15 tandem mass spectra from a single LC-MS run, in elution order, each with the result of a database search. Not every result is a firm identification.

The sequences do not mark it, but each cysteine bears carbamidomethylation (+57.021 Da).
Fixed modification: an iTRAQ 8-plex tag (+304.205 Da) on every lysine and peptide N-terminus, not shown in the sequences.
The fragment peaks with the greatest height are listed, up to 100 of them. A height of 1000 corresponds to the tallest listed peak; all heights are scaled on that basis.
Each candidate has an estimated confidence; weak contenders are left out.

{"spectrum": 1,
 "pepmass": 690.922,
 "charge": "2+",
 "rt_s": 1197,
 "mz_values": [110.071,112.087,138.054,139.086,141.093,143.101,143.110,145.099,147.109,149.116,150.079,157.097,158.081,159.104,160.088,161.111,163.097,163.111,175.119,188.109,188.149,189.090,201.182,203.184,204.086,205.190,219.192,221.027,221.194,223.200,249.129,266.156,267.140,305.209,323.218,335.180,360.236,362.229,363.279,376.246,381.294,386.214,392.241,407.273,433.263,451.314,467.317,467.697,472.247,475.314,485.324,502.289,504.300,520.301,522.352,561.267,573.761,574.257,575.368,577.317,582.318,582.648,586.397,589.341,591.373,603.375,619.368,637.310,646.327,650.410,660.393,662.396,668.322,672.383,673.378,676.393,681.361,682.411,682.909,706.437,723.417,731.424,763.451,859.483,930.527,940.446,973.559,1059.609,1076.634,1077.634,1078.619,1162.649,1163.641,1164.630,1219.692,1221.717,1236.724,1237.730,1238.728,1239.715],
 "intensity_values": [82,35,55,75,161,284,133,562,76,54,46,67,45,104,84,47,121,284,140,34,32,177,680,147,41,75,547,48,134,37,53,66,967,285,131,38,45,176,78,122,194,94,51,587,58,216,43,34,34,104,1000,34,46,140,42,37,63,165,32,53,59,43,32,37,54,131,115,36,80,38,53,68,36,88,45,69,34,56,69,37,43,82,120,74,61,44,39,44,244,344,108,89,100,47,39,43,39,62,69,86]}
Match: GLQQQAK (75%)
Peak assignments:
- 305.209: cleaved tag
- 451.314: y1
- 362.229: b1
- 603.375: b3
- 475.314: b2
- 731.424: b4
- 859.483: b5
- 682.909: precursor-NH3 2+ 13C
- 930.527: b6
- 682.411: precursor-NH3 2+
- 522.352: y2
- 650.410: y3
- 575.368: a3

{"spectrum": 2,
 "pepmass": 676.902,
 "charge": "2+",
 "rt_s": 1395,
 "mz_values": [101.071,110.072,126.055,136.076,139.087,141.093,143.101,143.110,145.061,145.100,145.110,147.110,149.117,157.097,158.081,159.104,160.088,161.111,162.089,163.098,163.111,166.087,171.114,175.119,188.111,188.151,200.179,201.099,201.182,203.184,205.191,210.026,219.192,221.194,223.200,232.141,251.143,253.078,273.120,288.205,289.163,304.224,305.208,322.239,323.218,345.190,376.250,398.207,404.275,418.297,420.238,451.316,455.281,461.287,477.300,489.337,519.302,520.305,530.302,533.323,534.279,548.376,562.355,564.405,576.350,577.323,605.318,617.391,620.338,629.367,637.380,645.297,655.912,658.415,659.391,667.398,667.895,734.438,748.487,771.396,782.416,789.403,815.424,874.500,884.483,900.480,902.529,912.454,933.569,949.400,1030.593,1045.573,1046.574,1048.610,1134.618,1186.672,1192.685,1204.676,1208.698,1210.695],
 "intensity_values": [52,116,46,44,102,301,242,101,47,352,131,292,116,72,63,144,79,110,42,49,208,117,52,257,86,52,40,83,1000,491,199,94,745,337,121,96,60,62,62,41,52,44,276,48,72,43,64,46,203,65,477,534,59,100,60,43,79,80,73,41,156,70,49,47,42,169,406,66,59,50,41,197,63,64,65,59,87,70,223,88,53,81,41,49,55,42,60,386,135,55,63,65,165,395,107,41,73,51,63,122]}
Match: DGGAPSIK (45%)
Peak assignments:
- 451.316: y1
- 420.238: b1
- 605.318: b4
- 748.487: y4
- 577.323: a4
- 534.279: b3
- 933.569: y7
- 771.396: b6-H2O
- 667.895: precursor-H2O 2+
- 789.403: b6
- 884.483: b7-H2O
- 564.405: y2

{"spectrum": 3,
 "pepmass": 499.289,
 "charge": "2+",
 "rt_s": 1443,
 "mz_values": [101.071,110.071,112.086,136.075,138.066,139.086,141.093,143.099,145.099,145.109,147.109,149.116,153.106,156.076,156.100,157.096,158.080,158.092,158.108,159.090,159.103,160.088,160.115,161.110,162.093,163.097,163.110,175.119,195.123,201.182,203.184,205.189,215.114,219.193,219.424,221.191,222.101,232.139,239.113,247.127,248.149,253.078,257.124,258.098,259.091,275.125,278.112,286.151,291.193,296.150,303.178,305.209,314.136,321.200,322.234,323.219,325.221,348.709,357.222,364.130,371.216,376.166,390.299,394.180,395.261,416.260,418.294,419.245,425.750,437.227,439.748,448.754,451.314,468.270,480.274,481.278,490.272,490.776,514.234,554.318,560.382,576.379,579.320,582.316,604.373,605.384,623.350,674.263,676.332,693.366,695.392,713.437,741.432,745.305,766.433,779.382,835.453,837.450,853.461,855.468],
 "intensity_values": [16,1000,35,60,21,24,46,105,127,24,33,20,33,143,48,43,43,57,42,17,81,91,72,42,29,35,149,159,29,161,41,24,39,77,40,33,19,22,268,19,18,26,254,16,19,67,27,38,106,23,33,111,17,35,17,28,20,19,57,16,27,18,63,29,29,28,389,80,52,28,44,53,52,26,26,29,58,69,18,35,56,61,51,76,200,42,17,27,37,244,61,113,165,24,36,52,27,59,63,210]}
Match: YGGIAGR (45%)
Peak assignments:
- 175.119: y1
- 305.209: cleaved tag
- 582.316: b3
- 490.776: precursor-NH3 2+
- 695.392: b4
- 136.075: immonium Y
- 158.092: y1-NH3
- 215.114: y2-NH3
- 286.151: y3-NH3
- 766.433: b5
- 112.086: immonium R-NH3
- 554.318: a3
- 303.178: y3
- 416.260: y4
- 468.270: b1
- 232.139: y2

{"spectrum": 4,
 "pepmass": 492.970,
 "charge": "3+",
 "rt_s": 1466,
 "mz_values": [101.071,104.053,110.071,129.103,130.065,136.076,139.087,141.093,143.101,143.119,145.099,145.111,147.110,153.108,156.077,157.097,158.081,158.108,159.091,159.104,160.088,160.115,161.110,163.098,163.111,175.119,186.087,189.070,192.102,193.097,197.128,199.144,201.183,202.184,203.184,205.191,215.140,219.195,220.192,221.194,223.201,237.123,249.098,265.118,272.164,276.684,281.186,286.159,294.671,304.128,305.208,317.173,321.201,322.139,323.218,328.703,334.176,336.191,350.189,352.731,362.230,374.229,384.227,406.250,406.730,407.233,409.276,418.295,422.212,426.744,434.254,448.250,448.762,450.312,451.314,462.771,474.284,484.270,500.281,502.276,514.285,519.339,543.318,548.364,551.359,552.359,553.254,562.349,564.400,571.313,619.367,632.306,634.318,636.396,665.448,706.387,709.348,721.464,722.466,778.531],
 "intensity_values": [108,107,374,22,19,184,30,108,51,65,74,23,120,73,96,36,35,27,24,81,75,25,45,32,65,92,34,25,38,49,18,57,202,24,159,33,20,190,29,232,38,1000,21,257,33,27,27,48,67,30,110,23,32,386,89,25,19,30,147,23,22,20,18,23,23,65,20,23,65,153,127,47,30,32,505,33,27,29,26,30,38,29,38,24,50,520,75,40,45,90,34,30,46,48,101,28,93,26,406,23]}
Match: EHQLTIK (75%)
Peak assignments:
- 451.314: y1
- 110.071: immonium H
- 350.189: b3 2+
- 434.254: b1
- 101.071: immonium Q
- 665.448: y3
- 571.313: b2
- 286.159: b2 2+
- 448.250: b5-H2O 2+
- 564.400: y2
- 543.318: a2
- 778.531: y4
- 406.730: b4 2+

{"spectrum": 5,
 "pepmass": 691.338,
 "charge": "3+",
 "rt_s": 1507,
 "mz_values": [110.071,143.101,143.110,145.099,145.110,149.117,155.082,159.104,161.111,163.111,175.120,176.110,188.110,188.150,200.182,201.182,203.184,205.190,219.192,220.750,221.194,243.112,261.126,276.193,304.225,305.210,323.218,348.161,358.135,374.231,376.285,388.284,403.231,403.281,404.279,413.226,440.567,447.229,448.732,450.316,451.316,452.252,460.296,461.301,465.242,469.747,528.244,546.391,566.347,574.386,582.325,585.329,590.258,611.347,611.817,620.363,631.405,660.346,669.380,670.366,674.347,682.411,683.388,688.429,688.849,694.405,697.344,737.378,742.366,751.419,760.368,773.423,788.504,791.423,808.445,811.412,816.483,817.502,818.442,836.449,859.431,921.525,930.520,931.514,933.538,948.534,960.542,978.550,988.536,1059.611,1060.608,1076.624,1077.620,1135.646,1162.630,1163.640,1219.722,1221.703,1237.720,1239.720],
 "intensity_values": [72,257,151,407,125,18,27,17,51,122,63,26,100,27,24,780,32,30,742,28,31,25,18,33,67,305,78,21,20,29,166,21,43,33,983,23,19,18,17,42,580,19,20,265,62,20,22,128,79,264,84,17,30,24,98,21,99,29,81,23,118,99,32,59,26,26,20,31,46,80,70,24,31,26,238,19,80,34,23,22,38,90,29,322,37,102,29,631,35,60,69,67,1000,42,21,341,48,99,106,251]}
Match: unassigned

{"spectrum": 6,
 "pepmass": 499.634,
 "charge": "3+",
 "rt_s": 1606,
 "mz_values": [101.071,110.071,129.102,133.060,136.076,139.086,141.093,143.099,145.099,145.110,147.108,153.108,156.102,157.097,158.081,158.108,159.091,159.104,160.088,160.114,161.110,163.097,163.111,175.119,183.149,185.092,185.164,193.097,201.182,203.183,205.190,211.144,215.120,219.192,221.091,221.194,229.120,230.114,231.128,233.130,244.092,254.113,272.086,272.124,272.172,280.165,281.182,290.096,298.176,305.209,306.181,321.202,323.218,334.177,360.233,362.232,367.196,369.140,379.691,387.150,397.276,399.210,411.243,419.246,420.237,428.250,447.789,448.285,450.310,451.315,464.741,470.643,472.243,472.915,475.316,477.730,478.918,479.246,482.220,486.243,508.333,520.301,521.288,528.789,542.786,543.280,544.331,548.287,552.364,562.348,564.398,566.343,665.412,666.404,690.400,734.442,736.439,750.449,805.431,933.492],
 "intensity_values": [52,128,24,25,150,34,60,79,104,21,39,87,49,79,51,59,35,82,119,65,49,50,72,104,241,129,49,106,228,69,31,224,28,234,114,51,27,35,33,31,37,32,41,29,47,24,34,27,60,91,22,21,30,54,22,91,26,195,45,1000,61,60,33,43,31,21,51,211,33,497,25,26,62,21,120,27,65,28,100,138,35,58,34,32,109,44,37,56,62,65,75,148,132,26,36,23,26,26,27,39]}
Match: GLSQDQIK (90%)
Modifications: only the fixed ones; Calculated mass: 1495.8820 Da; Residues the ladder does not order: none
Peak assignments:
- 451.315: y1
- 475.316: b2
- 362.232: b1
- 305.209: cleaved tag
- 564.398: y2
- 562.348: b3
- 101.071: immonium Q
- 933.492: b6
- 544.331: b3-H2O
- 690.400: b4
- 805.431: b5

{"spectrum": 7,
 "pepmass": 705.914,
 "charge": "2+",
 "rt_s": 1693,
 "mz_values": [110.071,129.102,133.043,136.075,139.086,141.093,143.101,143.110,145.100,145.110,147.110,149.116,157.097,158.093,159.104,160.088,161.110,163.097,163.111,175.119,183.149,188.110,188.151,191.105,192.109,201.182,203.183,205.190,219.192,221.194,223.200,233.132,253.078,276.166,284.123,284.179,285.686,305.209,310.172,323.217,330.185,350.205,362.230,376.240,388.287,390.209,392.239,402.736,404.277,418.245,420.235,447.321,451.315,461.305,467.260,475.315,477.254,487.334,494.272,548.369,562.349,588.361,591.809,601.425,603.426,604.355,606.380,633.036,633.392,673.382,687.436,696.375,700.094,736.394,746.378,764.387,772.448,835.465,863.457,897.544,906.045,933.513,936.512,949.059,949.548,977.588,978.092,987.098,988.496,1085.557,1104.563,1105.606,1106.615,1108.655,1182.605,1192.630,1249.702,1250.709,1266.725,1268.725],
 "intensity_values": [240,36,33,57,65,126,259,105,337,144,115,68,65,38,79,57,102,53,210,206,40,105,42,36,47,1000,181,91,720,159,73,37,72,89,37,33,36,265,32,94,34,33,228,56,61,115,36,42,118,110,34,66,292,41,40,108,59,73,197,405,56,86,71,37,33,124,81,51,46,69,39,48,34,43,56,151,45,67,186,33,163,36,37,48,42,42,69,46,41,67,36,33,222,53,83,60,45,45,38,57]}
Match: GIECVPK (70%)
Peak assignments:
- 548.369: y2
- 451.315: y1
- 305.209: cleaved tag
- 362.230: b1
- 863.457: b5
- 764.387: b4
- 604.355: b3
- 475.315: b2
- 835.465: a5
- 447.321: a2
- 746.378: b4-H2O
- 736.394: a4
- 936.512: y5
- 133.043: immonium C(cam)

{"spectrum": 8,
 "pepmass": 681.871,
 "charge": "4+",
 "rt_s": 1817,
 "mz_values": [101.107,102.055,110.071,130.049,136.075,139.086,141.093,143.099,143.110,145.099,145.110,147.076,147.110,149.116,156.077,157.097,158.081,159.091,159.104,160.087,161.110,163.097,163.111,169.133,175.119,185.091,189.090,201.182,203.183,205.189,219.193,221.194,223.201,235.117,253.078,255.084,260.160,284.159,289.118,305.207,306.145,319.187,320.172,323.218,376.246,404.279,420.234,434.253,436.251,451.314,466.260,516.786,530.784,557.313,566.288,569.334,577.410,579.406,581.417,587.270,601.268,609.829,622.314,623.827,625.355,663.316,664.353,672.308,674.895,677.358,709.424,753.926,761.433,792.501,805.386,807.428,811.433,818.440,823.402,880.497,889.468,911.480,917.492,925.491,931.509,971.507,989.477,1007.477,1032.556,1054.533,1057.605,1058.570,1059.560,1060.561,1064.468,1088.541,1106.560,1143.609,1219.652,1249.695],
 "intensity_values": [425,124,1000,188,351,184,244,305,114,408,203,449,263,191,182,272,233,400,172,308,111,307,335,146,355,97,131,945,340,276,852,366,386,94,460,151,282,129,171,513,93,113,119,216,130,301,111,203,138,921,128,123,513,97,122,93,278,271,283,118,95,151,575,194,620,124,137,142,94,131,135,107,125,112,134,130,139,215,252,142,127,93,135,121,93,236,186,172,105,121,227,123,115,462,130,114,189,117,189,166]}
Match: MGEPVATNNGTVPVDETTKR (80%)
Peak assignments:
- 625.355: y8 2+
- 622.314: b3
- 175.119: y1
- 818.440: b5
- 1249.695: y8
- 436.251: b1
- 677.358: precursor-H2O 4+
- 889.468: b6
- 102.055: immonium E
- 792.501: y4-NH3
- 753.926: y11 2+
- 674.895: y9 2+

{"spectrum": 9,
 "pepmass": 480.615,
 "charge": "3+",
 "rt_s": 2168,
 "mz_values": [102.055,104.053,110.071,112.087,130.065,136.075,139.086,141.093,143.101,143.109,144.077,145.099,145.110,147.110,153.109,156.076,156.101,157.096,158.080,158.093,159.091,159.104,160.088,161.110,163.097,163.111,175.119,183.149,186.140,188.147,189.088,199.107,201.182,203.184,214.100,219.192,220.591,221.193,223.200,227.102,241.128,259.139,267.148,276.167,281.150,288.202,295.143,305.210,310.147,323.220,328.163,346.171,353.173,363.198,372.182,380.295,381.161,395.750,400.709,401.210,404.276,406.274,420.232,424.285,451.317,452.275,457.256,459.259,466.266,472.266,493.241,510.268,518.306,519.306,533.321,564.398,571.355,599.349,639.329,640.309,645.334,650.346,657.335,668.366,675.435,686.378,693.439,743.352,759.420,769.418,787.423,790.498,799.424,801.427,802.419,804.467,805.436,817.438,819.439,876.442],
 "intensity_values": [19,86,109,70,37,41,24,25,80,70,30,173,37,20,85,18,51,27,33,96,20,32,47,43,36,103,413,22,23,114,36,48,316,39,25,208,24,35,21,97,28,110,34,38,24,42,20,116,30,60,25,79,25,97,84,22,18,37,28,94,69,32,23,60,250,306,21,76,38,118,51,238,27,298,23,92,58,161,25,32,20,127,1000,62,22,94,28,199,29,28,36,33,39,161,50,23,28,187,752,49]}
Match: VDMPEIK (90%)
Modifications: only the fixed ones; Calculated mass: 1438.8315 Da; Residues the ladder does not order: none
Peak assignments:
- 519.306: b2
- 451.317: y1
- 510.268: y6-NH3 2+
- 650.346: b3
- 305.210: cleaved tag
- 564.398: y2
- 104.053: immonium M
- 404.276: b1
- 876.442: b5
- 395.750: y4 2+
- 790.498: y4
- 693.439: y3
- 675.435: y3-H2O
- 102.055: immonium E

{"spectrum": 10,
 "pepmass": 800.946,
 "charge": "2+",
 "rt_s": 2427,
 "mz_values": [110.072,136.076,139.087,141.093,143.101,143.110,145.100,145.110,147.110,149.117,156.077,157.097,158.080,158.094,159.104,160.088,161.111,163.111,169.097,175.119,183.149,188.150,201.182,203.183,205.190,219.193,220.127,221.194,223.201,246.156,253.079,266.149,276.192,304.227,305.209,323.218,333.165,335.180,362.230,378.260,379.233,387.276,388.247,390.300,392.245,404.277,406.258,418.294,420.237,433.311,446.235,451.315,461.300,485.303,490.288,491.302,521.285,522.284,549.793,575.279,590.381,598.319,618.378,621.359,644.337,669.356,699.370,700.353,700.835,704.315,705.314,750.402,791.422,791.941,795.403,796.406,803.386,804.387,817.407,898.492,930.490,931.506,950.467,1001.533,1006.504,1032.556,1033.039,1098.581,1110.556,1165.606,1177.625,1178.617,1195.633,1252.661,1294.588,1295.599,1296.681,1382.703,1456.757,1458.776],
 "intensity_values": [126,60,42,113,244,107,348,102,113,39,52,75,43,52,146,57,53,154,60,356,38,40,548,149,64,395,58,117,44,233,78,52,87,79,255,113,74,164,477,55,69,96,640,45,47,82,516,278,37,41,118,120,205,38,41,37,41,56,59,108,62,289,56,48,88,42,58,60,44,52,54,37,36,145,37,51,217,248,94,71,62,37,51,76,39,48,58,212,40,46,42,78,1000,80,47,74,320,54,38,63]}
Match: TPPAILEEAEAR (99%)
Modifications: only the fixed ones; Calculated mass: 1599.8775 Da; Residues the ladder does not order: A9-E10
Peak assignments:
- 1195.633: y11
- 406.258: b1
- 175.119: y1
- 598.319: y11 2+
- 246.156: y2
- 1098.581: y10
- 791.941: precursor-H2O 2+
- 446.235: y4
- 575.279: y5
- 817.407: y7
- 1001.533: y9
- 379.233: int PPAI
- 930.490: y8
- 549.793: y10 2+
- 266.149: int PPA
- 158.094: y1-NH3
- 704.315: y6
- 621.359: int PPAILE
- 1177.625: y11-H2O
- 485.303: b2-H2O

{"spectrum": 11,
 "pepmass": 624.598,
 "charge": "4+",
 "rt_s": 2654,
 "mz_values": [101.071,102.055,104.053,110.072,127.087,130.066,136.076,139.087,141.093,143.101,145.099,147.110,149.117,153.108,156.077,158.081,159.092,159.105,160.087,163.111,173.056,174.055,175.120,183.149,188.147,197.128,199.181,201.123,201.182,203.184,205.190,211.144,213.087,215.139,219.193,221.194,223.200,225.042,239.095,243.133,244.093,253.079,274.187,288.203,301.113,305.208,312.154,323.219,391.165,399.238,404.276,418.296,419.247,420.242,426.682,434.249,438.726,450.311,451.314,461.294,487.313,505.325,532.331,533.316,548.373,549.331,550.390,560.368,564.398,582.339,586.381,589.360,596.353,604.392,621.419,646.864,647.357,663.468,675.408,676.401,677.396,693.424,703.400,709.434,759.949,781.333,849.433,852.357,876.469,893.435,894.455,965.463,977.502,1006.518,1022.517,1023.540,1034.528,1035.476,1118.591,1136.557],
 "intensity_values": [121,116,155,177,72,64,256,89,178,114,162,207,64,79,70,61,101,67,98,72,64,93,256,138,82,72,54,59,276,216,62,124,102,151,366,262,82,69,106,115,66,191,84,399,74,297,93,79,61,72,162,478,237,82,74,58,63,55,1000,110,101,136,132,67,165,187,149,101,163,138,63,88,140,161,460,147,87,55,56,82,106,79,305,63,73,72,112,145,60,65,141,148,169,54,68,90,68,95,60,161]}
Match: LMQGDQILEVNDKDLR (98%)
Modifications: only the fixed ones; Calculated mass: 2494.3675 Da; Residues the ladder does not order: G4-D5, V10-D14
Peak assignments:
- 418.296: b1
- 288.203: y2
- 703.400: y9 2+
- 175.120: y1
- 549.331: b2
- 977.502: b6
- 104.053: immonium M
- 646.864: y8 2+
- 582.339: y7 2+
- 101.071: immonium Q
- 102.055: immonium E
- 849.433: b5
- 677.396: b3
- 759.949: y10 2+

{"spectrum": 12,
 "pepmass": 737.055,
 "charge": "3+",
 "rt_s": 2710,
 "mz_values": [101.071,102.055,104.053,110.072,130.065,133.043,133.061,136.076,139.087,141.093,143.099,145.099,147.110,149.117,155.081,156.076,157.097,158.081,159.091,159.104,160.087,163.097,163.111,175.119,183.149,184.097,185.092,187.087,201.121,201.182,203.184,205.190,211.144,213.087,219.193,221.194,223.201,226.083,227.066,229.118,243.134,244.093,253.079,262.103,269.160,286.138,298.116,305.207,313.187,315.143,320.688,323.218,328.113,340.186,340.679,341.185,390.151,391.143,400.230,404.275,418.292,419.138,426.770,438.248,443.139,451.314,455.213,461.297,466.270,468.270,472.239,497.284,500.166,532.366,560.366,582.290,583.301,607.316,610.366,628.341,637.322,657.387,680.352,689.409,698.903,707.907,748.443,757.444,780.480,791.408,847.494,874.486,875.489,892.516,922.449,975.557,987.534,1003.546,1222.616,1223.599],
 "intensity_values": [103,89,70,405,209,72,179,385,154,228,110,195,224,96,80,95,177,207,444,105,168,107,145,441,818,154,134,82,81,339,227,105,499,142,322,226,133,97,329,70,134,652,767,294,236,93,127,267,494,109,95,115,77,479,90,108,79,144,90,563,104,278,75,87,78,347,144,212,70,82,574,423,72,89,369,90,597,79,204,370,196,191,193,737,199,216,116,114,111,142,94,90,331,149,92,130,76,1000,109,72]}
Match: YDPPPLPDDDGILPPGAR (85%)
Modifications: only the fixed ones; Calculated mass: 2208.1370 Da; Residues the ladder does not order: P4-L6, P7-D10, G11-I12, P15-A17
Peak assignments:
- 583.301: b2
- 175.119: y1
- 497.284: y5
- 136.076: immonium Y
- 610.366: y6
- 680.352: b3
- 780.480: y8
- 1222.616: y12
- 400.230: y4
- 468.270: b1
- 987.534: b6

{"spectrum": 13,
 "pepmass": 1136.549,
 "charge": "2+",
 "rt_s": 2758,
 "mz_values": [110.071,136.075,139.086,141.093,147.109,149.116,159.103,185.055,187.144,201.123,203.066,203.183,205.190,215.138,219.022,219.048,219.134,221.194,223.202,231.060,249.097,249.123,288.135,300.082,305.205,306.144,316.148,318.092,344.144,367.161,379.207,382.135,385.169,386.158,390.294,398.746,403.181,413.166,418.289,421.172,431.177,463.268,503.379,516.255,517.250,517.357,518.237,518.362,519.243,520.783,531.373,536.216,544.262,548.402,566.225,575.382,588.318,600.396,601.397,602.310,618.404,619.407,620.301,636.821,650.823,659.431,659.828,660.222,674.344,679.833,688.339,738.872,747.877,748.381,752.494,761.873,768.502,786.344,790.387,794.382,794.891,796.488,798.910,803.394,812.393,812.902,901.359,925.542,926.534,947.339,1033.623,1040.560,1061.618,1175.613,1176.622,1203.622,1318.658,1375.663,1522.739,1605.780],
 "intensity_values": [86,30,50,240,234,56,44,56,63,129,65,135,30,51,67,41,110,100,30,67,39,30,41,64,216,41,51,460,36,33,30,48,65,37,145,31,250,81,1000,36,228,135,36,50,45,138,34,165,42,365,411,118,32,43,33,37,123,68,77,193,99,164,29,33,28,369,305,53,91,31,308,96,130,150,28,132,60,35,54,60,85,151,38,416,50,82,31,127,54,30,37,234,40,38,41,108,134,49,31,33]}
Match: no peptide assigned

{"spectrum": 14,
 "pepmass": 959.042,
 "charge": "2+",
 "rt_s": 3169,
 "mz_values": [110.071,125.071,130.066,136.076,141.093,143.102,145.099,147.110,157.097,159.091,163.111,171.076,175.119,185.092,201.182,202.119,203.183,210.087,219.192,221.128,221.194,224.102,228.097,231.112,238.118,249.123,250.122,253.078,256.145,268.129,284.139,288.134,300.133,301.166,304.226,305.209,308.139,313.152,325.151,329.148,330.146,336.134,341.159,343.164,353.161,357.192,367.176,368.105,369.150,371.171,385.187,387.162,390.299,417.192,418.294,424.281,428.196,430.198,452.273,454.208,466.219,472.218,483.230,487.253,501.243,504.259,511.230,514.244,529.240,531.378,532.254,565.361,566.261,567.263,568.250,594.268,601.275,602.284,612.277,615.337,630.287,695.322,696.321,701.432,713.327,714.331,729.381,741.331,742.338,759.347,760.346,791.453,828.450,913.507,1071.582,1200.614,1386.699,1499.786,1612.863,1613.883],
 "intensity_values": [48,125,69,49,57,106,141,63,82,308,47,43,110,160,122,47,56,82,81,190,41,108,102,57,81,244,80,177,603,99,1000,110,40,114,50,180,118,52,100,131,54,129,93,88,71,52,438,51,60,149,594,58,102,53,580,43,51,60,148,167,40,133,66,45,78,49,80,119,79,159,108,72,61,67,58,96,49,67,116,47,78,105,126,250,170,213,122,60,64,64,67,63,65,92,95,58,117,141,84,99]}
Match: IIWESAPDTGLLAAR (85%)
Modifications: only the fixed ones; Calculated mass: 1916.0674 Da; Residues the ladder does not order: S5-A6, P7-D8, T9-A14
Peak assignments:
- 418.294: b1
- 159.091: immonium W
- 701.432: y7
- 531.378: b2
- 1499.786: y14
- 1386.699: y13
- 175.119: y1
- 390.299: a1
- 1071.582: y11
- 913.507: y9
- 1200.614: y12

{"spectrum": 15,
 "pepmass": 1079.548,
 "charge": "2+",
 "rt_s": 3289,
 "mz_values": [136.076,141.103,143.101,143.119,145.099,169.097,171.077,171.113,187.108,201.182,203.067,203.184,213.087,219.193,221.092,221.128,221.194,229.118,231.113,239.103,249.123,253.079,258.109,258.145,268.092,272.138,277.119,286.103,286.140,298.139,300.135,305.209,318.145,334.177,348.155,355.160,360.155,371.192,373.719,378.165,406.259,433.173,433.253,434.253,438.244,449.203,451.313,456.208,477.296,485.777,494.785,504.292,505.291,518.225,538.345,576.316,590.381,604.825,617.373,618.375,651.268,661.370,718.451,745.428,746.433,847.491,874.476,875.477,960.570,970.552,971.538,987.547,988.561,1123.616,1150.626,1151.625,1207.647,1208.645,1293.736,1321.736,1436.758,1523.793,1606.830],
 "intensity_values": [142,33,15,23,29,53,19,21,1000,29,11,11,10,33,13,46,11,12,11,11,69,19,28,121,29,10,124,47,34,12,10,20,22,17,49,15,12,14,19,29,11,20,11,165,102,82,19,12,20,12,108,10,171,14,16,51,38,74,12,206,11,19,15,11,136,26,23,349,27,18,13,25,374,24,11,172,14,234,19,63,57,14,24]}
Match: EAIQELYGIDSTFEAPA (99%)
Modifications: only the fixed ones; Calculated mass: 2157.0784 Da; Residues the ladder does not order: T12-E14, P16-A17
Peak assignments:
- 187.108: y2
- 988.561: b6
- 875.477: b5
- 1208.645: b8
- 618.375: b3
- 1151.625: b7
- 505.291: b2
- 434.253: b1
- 136.076: immonium Y
- 746.433: b4
- 277.119: int FE
- 258.145: y3
- 449.203: int YGID
- 249.123: int TF
- 1321.736: b9
- 1436.758: b10
- 169.097: y2-H2O
- 348.155: int FEA
- 221.128: int TF-CO
- 590.381: a3
- 286.140: int GID
- 378.165: int TFE
- 258.109: int QE
- 960.570: a6
- 1606.830: b12-H2O
- 143.119: int GI-CO
- 171.113: int GI
- 477.296: a2
- 1293.736: a9
- 970.552: b6-H2O
- 334.177: int LYG
- 1523.793: b11
- 371.192: int IQE
- 221.092: int YG
- 971.538: b6-NH3
- 360.155: int TFE-H2O
- 229.118: int ID
- 298.139: int EAP
- 231.113: int TF-H2O
- 406.259: a1
- 203.067: int DS

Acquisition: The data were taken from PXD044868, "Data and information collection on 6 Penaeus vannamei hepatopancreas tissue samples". This sample is of Penaeus vannamei origin. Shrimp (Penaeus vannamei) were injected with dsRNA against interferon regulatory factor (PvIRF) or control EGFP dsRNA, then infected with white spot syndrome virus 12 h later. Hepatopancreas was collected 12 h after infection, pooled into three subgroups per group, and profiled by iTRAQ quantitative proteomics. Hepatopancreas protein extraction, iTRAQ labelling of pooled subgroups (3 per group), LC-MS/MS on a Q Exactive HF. Experimental condition: material: hepatopancreas; treatment: white spot syndrome virus infection; time: 12 h post infection. Peptides were produced with trypsin as the protease. Note that the instrument was Q Exactive HF.